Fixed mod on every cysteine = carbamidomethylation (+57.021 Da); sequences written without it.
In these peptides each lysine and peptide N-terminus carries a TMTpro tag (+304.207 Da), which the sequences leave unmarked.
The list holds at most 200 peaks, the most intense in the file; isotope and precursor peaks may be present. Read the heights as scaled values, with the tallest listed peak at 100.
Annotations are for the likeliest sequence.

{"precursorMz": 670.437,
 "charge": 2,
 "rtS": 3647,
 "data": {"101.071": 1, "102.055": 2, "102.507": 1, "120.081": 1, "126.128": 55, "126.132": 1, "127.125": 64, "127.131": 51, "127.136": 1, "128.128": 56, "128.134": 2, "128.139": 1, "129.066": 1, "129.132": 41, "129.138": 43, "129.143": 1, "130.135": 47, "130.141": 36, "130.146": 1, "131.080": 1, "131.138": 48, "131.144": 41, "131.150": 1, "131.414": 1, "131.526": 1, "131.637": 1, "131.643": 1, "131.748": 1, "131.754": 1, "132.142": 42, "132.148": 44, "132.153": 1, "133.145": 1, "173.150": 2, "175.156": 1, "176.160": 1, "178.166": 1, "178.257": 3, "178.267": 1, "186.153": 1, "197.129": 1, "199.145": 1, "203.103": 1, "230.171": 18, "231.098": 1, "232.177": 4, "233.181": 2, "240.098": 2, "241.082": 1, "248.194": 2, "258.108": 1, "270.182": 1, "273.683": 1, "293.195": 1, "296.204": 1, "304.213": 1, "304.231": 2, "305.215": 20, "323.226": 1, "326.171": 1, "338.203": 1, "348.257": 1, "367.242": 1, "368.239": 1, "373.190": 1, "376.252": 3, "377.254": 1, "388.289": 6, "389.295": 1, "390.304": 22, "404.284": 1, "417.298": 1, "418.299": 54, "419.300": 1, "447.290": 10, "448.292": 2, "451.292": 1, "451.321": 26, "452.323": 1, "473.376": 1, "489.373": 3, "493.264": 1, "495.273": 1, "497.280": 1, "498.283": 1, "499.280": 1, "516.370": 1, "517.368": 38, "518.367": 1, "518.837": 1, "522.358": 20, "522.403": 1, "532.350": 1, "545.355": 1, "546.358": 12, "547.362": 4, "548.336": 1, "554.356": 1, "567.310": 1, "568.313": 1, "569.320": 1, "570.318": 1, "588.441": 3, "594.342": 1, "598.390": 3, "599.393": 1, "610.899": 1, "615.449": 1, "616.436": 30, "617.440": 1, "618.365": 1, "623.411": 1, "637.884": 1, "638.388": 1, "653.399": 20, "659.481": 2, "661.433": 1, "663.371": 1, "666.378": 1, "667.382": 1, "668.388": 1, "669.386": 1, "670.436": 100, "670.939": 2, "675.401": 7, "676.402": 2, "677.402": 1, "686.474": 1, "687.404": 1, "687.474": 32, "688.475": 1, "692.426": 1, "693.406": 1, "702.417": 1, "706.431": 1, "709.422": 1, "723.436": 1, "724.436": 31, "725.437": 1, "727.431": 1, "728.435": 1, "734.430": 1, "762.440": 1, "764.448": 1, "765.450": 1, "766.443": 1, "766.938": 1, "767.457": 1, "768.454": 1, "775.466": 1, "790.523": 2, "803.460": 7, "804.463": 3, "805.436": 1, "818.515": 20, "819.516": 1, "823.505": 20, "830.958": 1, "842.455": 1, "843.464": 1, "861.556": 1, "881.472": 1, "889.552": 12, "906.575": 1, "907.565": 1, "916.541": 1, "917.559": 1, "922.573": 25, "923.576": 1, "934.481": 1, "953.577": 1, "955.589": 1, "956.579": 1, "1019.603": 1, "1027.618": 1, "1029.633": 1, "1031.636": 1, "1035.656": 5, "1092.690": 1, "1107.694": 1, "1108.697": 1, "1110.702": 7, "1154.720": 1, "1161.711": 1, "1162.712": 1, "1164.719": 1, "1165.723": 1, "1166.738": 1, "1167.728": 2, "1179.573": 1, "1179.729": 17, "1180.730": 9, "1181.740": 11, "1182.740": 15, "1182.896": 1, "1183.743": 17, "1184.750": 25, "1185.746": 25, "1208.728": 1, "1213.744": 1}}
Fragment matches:
* 451.321 = y1
* 522.358 = y2
* 653.399 = y3
* 724.436 = y4
* 823.505 = y5
* 922.573 = y6
* 418.299 = b1
* 517.368 = b2
* 616.436 = b3
* 687.474 = b4
* 818.515 = b5
* 889.552 = b6
* 390.304 = a1
* 489.373 = a2
* 588.441 = a3
* 659.481 = a4
* 790.523 = a5
* 861.556 = a6
* 661.433 = prec-18^2
* 670.436 = prec^2
* 199.145 = internal VV
* 270.182 = internal VVA
* 373.190 = internal VAMA
* 305.215 = whole tag
* 126.128 = tag reporter
* 126.132 = tag reporter
* 127.125 = tag reporter
* 127.131 = tag reporter
* 127.136 = tag reporter
* 128.128 = tag reporter
* 128.134 = tag reporter
* 128.139 = tag reporter
* 129.132 = tag reporter
* 129.138 = tag reporter
* 129.143 = tag reporter
* 130.135 = tag reporter
* 130.141 = tag reporter
* 130.146 = tag reporter
* 131.138 = tag reporter
* 131.144 = tag reporter
* 131.150 = tag reporter
* 132.142 = tag reporter
* 132.148 = tag reporter
* 132.153 = tag reporter
* 133.145 = tag reporter
* 419.300 = b1 isotope
* 452.323 = y1 isotope
* 518.367 = b2 isotope
* 617.440 = b3 isotope
* 670.939 = prec^2 isotope
* 688.475 = b4 isotope
* 725.437 = y4 isotope
* 819.516 = b5 isotope
* 923.576 = y6 isotope
Candidates, best first:
* IVVAMAK (99%)
Mods: only the fixed ones
Calculated monoisotopic mass: 1338.8554 Da
Cleavages seen: 6 of 6
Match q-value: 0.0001
From protein: Enoyl-CoA hydratase, mitochondrial (Echs1, Q8BH95)
Protein positions: 235-241
Neutral mass: 1338.859 Da
Residues the ladder does not order: none

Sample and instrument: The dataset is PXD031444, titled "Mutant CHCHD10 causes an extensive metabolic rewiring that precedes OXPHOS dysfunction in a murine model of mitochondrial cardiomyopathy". Organism(s): Mus musculus. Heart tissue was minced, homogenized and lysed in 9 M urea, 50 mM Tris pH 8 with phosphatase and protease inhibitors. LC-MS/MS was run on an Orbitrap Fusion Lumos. The sample: material: heart. The protease here was trypsin. The spectra come from Orbitrap Fusion Lumos, and fragmentation was by HCD.